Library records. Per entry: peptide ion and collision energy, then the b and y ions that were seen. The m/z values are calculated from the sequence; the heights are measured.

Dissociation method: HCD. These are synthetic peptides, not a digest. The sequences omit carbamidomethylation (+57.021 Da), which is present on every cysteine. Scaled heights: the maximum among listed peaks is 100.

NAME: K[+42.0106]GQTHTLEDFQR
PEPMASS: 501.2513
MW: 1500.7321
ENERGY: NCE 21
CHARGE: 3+
m/z | intensidade | atribuição
175.119 | 8 | y1
228.134 | 17 | b2
283.140 | 5 | y4^2+
297.653 | 30 | b5^2+
303.178 | 6 | y2
347.661 | 2 | y5^2+
348.177 | 69 | b6^2+
356.193 | 9 | b3
404.203 | 2 | y6^2+
404.719 | 40 | b7^2+
450.246 | 32 | y3
454.727 | 15 | y7^2+
457.241 | 5 | b4
469.241 | 44 | b8^2+
523.257 | 11 | y8^2+
526.754 | 37 | b9^2+
565.273 | 52 | y4
573.781 | 25 | y9^2+
594.299 | 20 | b5
600.288 | 2 | b10^2+
637.810 | 30 | y10^2+
664.318 | 3 | b11^2+
666.321 | 100 | y11^2+
694.315 | 91 | y5
807.400 | 40 | y6
908.447 | 26 | y7

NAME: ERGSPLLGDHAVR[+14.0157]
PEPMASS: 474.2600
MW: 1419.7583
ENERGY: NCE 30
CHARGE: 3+
m/z | intensidade | atribuição
189.135 | 15 | y1
215.606 | 2 | b4^2+
248.653 | 40 | y4^2+
264.132 | 37 | b5^2+
286.151 | 4 | b2
288.203 | 9 | y2
306.167 | 10 | y5^2+
320.674 | 5 | b6^2+
334.677 | 26 | y6^2+
343.172 | 2 | b3
359.240 | 35 | y3
377.216 | 3 | b7^2+
391.219 | 22 | y7^2+
405.727 | 2 | b8^2+
430.204 | 38 | b4
496.299 | 48 | y4
527.257 | 2 | b5
531.770 | 9 | b10^2+
567.289 | 5 | b11^2+
568.315 | 2 | y11^2+
611.326 | 14 | y5
640.341 | 100 | b6
668.347 | 81 | y6
753.425 | 10 | b7
781.432 | 29 | y7
810.447 | 6 | b8
894.516 | 3 | y8
925.474 | 28 | b9

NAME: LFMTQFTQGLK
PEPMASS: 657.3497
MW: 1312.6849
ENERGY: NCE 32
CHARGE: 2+
m/z | intensidade | atribuição
147.113 | 12 | y1
260.197 | 4 | y2
261.160 | 100 | b2
317.218 | 17 | y3
392.200 | 6 | b3
411.229 | 2 | y7^2+
445.277 | 14 | y4
461.753 | 3 | y8^2+
493.248 | 4 | b4
527.273 | 2 | y9^2+
546.325 | 33 | y5
693.393 | 50 | y6
821.452 | 34 | y7
922.499 | 82 | y8
1053.540 | 86 | y9
1200.608 | 12 | y10

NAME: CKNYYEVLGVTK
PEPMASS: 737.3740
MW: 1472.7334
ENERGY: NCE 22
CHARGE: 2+
m/z | intensidade | atribuição
147.113 | 14 | y1
248.160 | 47 | y2
289.133 | 69 | b2
347.229 | 4 | y3
403.176 | 28 | b3
404.250 | 28 | y4
517.334 | 19 | y5
564.263 | 8 | b9^2+
566.239 | 24 | b4
616.403 | 14 | y6
657.359 | 12 | y11^2+
664.321 | 8 | b11^2+
745.445 | 20 | y7
858.345 | 8 | b6
908.509 | 42 | y8
957.413 | 13 | b7
1070.498 | 13 | b8
1071.572 | 35 | y9
1127.519 | 8 | b9
1185.615 | 100 | y10
1226.587 | 25 | b10
1327.635 | 6 | b11

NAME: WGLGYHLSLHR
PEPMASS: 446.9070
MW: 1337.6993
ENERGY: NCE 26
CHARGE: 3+
m/z | intensidade | atribuição
175.119 | 13 | y1
244.108 | 6 | b2
312.178 | 9 | y2
313.193 | 3 | y5^2+
381.722 | 21 | y6^2+
425.262 | 9 | y3
463.254 | 6 | y7^2+
491.764 | 26 | y8^2+
512.294 | 45 | y4
548.307 | 19 | y9^2+
576.817 | 100 | y10^2+
625.378 | 32 | y5
714.336 | 1 | b6
762.437 | 11 | y6
982.522 | 3 | y8

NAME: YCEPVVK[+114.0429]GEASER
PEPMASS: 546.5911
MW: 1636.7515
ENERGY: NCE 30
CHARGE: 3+
m/z | intensidade | atribuição
175.119 | 7 | y1
304.162 | 2 | y2
324.101 | 26 | b2
391.194 | 10 | y3
445.720 | 34 | y7^2+
453.144 | 18 | b3
462.231 | 24 | y4
495.254 | 19 | y8^2+
544.788 | 3 | y9^2+
550.197 | 6 | b4
588.771 | 1 | b9^2+
591.273 | 15 | y5
593.315 | 47 | y10^2+
648.295 | 100 | y6
657.836 | 3 | y11^2+
737.851 | 4 | y12^2+
748.333 | 13 | b6
890.433 | 28 | y7
989.501 | 12 | y8
1088.569 | 2 | y9
1185.622 | 5 | y10

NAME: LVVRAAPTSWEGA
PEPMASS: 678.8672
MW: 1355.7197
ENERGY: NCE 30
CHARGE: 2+
m/z | intensidade | atribuição
147.076 | 15 | y2
213.160 | 11 | b2
276.119 | 15 | y3
305.705 | 2 | b6^2+
354.232 | 2 | b7^2+
404.756 | 4 | b8^2+
448.272 | 5 | b9^2+
462.198 | 6 | y4
468.329 | 6 | b4
539.366 | 6 | b5
541.311 | 12 | b10^2+
605.833 | 7 | b11^2+
610.404 | 84 | b6
634.343 | 5 | b12^2+
707.456 | 4 | b7
747.331 | 20 | y7
808.504 | 33 | b8
818.368 | 2 | y8
895.536 | 100 | b9
1045.506 | 2 | y10
1081.615 | 69 | b10
1144.575 | 5 | y11
1210.658 | 13 | b11

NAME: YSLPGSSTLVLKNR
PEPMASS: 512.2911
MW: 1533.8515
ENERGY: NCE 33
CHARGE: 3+
m/z | intensidade | atribuição
175.119 | 2 | y1
251.103 | 13 | b2
289.162 | 4 | y2
417.257 | 8 | y3
465.790 | 2 | y8^2+
509.306 | 6 | y9^2+
530.341 | 16 | y4
537.817 | 16 | y10^2+
586.343 | 100 | y11^2+
629.409 | 15 | y5
642.885 | 7 | y12^2+
742.493 | 8 | y6
843.541 | 6 | y7
930.573 | 4 | y8
1017.605 | 4 | y9
1074.627 | 8 | y10
1171.679 | 2 | y11

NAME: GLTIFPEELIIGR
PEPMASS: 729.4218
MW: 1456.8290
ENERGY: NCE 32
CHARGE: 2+
m/z | intensidade | atribuição
171.113 | 10 | b2
175.119 | 3 | y1
232.140 | 7 | y2
272.160 | 44 | b3
345.224 | 6 | y3
385.245 | 9 | b4
458.309 | 5 | y4
463.769 | 23 | y8^2+
532.313 | 2 | b5
537.303 | 14 | y9^2+
571.393 | 6 | y5
700.435 | 7 | y6
829.478 | 6 | y7
926.531 | 100 | y8
1073.599 | 50 | y9
1186.683 | 7 | y10
1287.731 | 2 | y11

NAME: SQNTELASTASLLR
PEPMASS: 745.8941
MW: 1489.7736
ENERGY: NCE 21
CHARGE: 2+
m/z | intensidade | atribuição
175.119 | 12 | y1
216.098 | 63 | b2
288.203 | 13 | y2
330.141 | 16 | b3
401.287 | 8 | y3
431.188 | 25 | b4
488.319 | 25 | y4
559.356 | 20 | y5
560.231 | 38 | b5
638.349 | 11 | y12^2+
660.404 | 25 | y6
673.315 | 28 | b6
702.378 | 3 | y13^2+
744.352 | 27 | b7
747.436 | 94 | y7
818.473 | 100 | y8
831.384 | 8 | b8
931.557 | 83 | y9
1003.469 | 6 | b10
1060.600 | 42 | y10
1090.501 | 3 | b11
1161.647 | 26 | y11
1203.585 | 2 | b12
1275.690 | 51 | y12
1316.669 | 4 | b13

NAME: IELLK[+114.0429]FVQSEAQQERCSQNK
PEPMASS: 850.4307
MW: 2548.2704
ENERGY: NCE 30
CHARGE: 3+
m/z | intensidade | atribuição
147.113 | 2 | y1
243.134 | 53 | b2
261.156 | 6 | y2
356.218 | 37 | b3
396.693 | 1 | y6^2+
469.302 | 14 | b4
476.246 | 1 | y4
624.791 | 7 | y10^2+
636.277 | 3 | y5
689.312 | 5 | y11^2+
711.440 | 9 | b5
732.828 | 17 | y12^2+
792.378 | 4 | y6
796.858 | 27 | y13^2+
846.392 | 41 | y14^2+
858.508 | 3 | b6
919.926 | 100 | y15^2+
921.421 | 7 | y7
957.577 | 3 | b7
1040.995 | 67 | y16^2+
1049.479 | 4 | y8
1081.039 | 2 | b17^2+
1085.635 | 1 | b8
1097.537 | 30 | y17^2+
1145.068 | 2 | b18^2+
1154.079 | 22 | y18^2+
1177.538 | 3 | y9
1218.600 | 5 | y19^2+
1248.575 | 3 | y10
1377.618 | 1 | y11
1464.650 | 4 | y12
1592.708 | 1 | y13